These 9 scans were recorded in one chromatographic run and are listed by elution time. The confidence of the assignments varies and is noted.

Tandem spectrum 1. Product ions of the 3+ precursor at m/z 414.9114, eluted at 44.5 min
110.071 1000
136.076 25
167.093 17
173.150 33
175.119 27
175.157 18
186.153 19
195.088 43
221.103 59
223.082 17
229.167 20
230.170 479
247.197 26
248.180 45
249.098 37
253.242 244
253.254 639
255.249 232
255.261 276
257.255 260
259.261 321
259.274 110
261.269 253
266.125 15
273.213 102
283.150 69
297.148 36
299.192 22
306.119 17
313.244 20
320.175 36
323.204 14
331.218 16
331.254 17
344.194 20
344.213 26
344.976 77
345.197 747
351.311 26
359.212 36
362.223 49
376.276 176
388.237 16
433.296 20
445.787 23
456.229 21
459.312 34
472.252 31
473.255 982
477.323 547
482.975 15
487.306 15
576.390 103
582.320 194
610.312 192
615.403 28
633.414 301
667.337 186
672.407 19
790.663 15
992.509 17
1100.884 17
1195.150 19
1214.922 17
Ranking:
  (+229.16)-N(+0.98)QHGVTK(+229.16) [0.98]
Calculated mass: 1241.7134 Da
Interpreted peaks: imm(H) = 110.07, int HG-CO = 167.09, int HG = 195.09, intact tag = 230.17, int QH = 266.13, b3-NH3++ = 297.15, b1+ = 345.20, y1+ = 376.28, b2-NH3+ = 456.23, y2-H2O+ = 459.31, b2+ = 473.26, y2+ = 477.32, y3+ = 576.39, a3+ = 582.32, b3+ = 610.31, y4-H2O+ = 615.40, y4+ = 633.41, b4+ = 667.34

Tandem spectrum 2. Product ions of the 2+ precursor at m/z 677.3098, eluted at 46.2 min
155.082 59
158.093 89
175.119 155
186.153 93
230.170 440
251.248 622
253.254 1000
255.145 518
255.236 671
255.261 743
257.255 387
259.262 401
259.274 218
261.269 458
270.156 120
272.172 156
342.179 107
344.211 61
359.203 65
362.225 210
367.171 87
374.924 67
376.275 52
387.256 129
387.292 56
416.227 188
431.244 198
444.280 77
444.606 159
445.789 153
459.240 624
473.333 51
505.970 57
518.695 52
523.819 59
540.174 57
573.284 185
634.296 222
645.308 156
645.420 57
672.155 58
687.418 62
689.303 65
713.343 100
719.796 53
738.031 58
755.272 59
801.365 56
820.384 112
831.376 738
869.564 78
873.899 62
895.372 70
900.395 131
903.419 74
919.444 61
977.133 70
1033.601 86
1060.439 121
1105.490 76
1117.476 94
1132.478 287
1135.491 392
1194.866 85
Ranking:
  (+229.16)-GGN(+0.98)GGM(+15.99)GSMSPR [0.70]
Interpreted peaks: y1-NH3+ = 158.09, y1+ = 175.12, intact tag = 230.17, y2-NH3+ = 255.15, y2+ = 272.17, y3-NH3+ = 342.18, b2+ = 344.21, y3+ = 359.20, a3+ = 431.24, b3+ = 459.24, b5+ = 573.28, y6+ = 634.30, parent-CH4SO++ = 645.31, b7-CH4SO+ = 713.34, y9-CH4SO+ = 831.38, y9+ = 895.37

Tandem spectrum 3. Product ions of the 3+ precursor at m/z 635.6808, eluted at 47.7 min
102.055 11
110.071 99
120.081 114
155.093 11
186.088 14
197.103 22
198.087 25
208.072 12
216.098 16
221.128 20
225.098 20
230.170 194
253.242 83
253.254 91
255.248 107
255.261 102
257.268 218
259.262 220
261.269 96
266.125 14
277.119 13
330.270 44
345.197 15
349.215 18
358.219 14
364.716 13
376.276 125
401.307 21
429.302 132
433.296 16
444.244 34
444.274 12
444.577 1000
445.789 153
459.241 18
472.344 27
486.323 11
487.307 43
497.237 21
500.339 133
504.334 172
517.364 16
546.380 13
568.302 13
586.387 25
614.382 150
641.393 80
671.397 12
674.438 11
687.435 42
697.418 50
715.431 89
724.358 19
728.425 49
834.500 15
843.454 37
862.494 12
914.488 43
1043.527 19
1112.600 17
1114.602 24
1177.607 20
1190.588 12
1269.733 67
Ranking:
  K(+229.16)AANTFEADSHQK(+229.16) [0.95]
  (+229.16)-KAANTFEADSHQK(+229.16) [0.05]
Calculated mass: 1904.0158 Da
Interpreted peaks under the best match: imm(E) = 102.06, imm(H) = 110.07, imm(F) = 120.08, intact tag = 230.17, a1+ = 330.27, b5-H2O++ = 349.22, b5++ = 358.22, y4++ = 364.72, y1+ = 376.28, a2+ = 401.31, b2+ = 429.30, a3+ = 472.34, y2-H2O+ = 486.32, y2-NH3+ = 487.31, b3+ = 500.34, y2+ = 504.33, a4+ = 586.39, b4+ = 614.38, y3+ = 641.39, a5+ = 687.44, b5-H2O+ = 697.42, b5+ = 715.43, y4+ = 728.43, a6+ = 834.50, y5+ = 843.45, b6+ = 862.49, y6+ = 914.49, y7+ = 1043.53, b9+ = 1177.61

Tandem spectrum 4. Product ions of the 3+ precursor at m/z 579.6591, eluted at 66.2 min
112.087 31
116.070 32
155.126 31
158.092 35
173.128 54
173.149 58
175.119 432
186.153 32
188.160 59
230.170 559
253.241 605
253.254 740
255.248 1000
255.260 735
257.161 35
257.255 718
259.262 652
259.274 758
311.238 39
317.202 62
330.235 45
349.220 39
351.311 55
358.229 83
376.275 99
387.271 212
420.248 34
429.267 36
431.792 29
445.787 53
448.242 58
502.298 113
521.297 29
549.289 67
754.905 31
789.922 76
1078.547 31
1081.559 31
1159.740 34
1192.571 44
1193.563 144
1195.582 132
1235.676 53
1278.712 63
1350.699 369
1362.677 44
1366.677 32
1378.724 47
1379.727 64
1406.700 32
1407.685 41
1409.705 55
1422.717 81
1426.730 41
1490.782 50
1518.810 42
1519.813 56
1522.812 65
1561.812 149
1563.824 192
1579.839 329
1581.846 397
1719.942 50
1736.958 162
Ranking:
  (+229.16)-QASPQK(+229.16)DDLVR and a sodium ion in place of a proton (+21.982 Da), position not fixed by the fragments [0.40]
Interpreted peaks: imm(R-NH3) = 112.09, y1-NH3+ = 158.09, y1+ = 175.12, intact tag = 230.17, y2-NH3+ = 257.16, a1+ = 330.24, b1+ = 358.23, y3+ = 387.27, b2+ = 429.27, y4+ = 502.30, b7+ = 1235.68, b8+ = 1350.70, parent+ = 1736.96

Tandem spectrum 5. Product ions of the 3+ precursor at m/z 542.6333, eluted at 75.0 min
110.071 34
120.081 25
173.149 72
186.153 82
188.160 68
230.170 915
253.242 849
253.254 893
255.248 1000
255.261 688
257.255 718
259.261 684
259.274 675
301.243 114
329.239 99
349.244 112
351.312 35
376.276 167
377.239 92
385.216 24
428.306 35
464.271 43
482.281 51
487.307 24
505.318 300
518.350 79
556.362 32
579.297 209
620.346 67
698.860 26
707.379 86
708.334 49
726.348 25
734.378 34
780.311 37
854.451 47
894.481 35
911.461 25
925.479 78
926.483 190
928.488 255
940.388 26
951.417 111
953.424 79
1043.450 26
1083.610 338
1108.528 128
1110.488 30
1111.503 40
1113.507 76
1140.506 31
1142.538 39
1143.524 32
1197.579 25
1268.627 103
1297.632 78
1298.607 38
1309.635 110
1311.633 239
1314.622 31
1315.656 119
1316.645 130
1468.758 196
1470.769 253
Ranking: not identified

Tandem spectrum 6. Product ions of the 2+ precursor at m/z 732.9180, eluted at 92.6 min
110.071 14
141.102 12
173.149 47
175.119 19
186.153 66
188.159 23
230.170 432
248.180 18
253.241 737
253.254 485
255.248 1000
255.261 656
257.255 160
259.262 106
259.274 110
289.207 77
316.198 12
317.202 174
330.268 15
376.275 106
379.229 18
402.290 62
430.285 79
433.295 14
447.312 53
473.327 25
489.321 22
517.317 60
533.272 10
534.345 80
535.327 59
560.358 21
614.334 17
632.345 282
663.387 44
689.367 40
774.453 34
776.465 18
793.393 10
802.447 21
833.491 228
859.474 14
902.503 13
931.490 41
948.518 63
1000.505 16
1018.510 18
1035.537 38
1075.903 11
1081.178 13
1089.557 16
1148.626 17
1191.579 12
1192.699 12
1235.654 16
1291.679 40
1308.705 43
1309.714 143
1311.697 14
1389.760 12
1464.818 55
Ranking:
  (+229.16)-SLSN(+0.98)GLESAK(+229.16) [0.99]
Calculated mass: 1463.8237 Da
Interpreted peaks: intact tag = 230.17, a1+ = 289.21, b1+ = 317.20, y1+ = 376.28, a2+ = 402.29, b2+ = 430.29, y2+ = 447.31, a3+ = 489.32, b3+ = 517.32, y3+ = 534.35, b4-H2O+ = 614.33, b4+ = 632.35, y4+ = 663.39, b5+ = 689.37, a6+ = 774.45, y5+ = 776.47, b6+ = 802.45, y6+ = 833.49, b7+ = 931.49, y7+ = 948.52, b8-H2O+ = 1000.51, b9+ = 1089.56, y9+ = 1148.63, parent+ = 1464.82

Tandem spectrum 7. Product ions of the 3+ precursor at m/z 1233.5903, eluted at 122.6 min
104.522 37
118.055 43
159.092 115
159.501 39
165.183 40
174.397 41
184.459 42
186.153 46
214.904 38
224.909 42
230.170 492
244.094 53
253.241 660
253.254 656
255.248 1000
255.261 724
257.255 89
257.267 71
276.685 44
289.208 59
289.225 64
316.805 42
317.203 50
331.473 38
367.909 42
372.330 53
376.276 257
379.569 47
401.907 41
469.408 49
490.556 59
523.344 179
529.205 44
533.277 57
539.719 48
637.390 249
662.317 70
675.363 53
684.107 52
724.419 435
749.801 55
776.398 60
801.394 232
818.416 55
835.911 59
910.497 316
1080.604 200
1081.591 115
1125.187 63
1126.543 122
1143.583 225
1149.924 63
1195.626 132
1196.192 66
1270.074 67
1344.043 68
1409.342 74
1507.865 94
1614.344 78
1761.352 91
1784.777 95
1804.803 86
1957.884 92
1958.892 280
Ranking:
  (+229.16)-SSEERPLDQTSQEQDQSNSQN(+0.98)GIWSNFK(+229.16) [0.90]
Calculated mass: 3697.7498 Da
Interpreted peaks: imm(W) = 159.09, intact tag = 230.17, a1+ = 289.21, b1+ = 317.20, y1+ = 376.28, y2+ = 523.34, b3+ = 533.28, y3+ = 637.39, b4+ = 662.32, y4+ = 724.42, b5-NH3+ = 801.39, b5+ = 818.42, y5+ = 910.50, y7+ = 1080.60, b8+ = 1143.58, y8+ = 1195.63, y20-NH3++ = 1270.07

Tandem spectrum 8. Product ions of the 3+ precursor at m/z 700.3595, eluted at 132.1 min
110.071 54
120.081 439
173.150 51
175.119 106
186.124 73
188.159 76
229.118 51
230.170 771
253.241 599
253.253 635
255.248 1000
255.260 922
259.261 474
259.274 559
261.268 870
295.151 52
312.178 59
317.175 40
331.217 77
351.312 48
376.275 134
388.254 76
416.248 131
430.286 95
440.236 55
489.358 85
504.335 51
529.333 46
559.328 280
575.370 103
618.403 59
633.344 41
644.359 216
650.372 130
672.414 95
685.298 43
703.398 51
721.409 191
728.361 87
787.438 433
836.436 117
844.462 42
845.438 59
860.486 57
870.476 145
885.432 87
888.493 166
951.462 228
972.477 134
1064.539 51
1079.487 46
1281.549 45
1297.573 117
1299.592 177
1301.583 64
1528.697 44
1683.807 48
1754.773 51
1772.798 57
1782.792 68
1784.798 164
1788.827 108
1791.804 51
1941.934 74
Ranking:
  (+229.16)-WLDSNPDATTEELK(+229.16) + a sodium ion in place of a proton (+21.982 Da) (site open) [0.40]
Interpreted peaks: intact tag = 230.17, y1+ = 376.28, a1+ = 388.25, b1+ = 416.25, y2+ = 489.36, b2+ = 529.33, y3+ = 618.40, b3+ = 644.36, y11++ = 728.36, b5+ = 845.44, y5+ = 870.48, y13+ = 1683.81

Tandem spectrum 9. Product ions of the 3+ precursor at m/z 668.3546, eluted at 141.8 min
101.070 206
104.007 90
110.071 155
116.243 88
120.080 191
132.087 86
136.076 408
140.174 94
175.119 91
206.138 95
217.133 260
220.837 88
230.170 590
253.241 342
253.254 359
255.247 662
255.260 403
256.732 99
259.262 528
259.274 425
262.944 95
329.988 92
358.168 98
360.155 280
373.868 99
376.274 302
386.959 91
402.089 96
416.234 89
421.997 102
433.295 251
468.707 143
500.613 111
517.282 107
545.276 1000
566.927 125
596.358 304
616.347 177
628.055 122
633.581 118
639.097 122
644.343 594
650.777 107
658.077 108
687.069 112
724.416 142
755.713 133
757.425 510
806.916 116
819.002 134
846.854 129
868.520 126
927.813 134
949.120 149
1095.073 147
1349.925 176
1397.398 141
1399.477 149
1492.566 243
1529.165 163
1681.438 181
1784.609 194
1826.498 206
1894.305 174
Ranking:
  (+229.16)-DAEVIPFDYQYGK(+229.16) [0.99]
Calculated mass: 2002.0453 Da
Interpreted peaks: imm(Q) = 101.07, imm(F) = 120.08, imm(Y) = 136.08, intact tag = 230.17, int PFD = 360.16, y1+ = 376.27, b2+ = 416.23, y2+ = 433.30, a3+ = 517.28, b3+ = 545.28, y3+ = 596.36, a4+ = 616.35, b4+ = 644.34, y4+ = 724.42, b5+ = 757.43

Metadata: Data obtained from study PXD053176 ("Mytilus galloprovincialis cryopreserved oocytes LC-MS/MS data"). The origin of the sample is Mytilus galloprovincialis. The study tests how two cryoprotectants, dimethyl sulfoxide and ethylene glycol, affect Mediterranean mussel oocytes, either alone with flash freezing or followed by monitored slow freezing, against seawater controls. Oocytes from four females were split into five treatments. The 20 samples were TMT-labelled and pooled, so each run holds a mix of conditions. Experimental condition: material: oocytes; multiplexed conditions: seawater control, DMSO 1.5 M, ethylene glycol 1.5 M, each cryoprotectant with flash freezing or monitored slow freezing; fraction: 3. Digestion: trypsin. Source instrument: LTQ Orbitrap Elite.